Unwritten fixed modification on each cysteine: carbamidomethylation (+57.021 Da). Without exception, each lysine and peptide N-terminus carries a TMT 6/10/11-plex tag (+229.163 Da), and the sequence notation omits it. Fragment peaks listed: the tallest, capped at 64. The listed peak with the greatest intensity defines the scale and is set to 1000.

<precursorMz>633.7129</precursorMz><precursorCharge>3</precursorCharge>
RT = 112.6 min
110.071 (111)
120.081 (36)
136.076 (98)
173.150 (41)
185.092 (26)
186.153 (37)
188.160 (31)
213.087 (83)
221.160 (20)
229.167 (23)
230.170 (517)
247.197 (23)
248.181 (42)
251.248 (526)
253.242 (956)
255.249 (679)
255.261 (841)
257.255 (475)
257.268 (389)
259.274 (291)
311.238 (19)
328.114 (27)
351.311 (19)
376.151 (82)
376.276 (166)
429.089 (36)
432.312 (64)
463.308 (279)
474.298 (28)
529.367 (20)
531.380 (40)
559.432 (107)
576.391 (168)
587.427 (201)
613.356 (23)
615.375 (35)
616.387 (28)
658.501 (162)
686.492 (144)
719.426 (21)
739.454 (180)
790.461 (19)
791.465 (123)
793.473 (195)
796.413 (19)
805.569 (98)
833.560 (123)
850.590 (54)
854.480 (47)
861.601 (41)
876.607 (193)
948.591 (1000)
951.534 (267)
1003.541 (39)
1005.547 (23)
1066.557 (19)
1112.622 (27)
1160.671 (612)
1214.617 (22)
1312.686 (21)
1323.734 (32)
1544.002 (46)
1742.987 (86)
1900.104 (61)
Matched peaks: [(376.276, "y1 +K"), (463.308, "y2 +S"), (576.391, "y3 +L"), (739.454, "y4 +Y"), (854.480, "y5 +D"), (951.534, "y6 +P"), (1066.557, "y7 +D"), (1312.686, "y9 +VF"), (587.427, "b1 +K"), (686.492, "b2 +V"), (833.560, "b3 +F"), (948.591, "b4 +D"), (1160.671, "b6 +PD"), (1323.734, "b7 +Y"), (559.432, "a1"), (658.501, "a2"), (805.569, "a3"), (328.114, "int DPD"), (376.151, "int PDY"), (120.081, "imm F"), (136.076, "imm Y"), (230.170, "cleaved tag")]
Rank 1: KVFDPDYLSK, near certain, 99%
Modifications: only the fixed ones; Calculated mass: 1898.1122 Da; Error: +2.5 ppm; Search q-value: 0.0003; Source protein: Acid ceramidase N-terminal domain-containing protein (A0A3Q2DD85); Residues: 51-60; Taxon: Cyprinodon variegatus; Measured neutral mass: 1898.117 Da; Order taken from the database: none

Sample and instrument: Biological source: Cyprinodon variegatus. The sample: run type: fraction series; material: liver; sex: male; TMT mix: 5 ethinyl estradiol 100 ng/L pools and 5 solvent control (DMSO) pools; time: 7 days exposure. Digestion protease: trypsin. Tandem mass spectra were obtained on LTQ Orbitrap Elite.